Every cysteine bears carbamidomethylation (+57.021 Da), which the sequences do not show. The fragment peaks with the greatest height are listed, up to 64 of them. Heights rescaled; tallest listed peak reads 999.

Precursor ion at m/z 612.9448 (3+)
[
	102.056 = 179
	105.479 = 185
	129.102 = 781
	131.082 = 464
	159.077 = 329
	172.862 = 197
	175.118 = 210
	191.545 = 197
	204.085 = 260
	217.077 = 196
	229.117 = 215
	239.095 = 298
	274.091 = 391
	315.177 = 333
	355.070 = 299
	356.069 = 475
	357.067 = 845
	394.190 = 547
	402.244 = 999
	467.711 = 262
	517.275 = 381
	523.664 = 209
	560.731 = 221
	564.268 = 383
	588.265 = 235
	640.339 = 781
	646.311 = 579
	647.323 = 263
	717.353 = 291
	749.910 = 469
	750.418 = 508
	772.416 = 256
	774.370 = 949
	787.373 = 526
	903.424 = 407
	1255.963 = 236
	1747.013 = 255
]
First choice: TGRPEVM[Oxidation]M[Oxidation]EGAEDGLGR (confident, 99%)
Modifications: oxidation on M7 and oxidation on M8; Theoretical neutral mass: 1835.8142 Da; Precursor mass error: -0.9 ppm; Explained intensity: 53%; Bonds covered: 11 of 16; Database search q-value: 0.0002; Species: Mus musculus; Residues whose order the peaks leave open: T1-G2, P4-V6, G14-G16
Assigned peaks: [(102.056, "E immonium"), (131.082, "a2"), (159.077, "b2"), (175.118, "y1"), (229.117, "internal EV"), (315.177, "b3"), (394.190, "b7++"), (402.244, "y4"), (467.711, "b8++"), (517.275, "y5"), (560.731, "b10++"), (640.339, "b6"), (646.311, "y6"), (717.353, "y7"), (774.370, "y8"), (787.373, "b7"), (903.424, "y9")]

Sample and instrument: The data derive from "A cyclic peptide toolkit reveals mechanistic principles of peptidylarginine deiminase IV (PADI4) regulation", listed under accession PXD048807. Sampled organism(s): Mus musculus. Cleaved with trypsin. Recorded with HCD fragmentation (instrument: Q Exactive).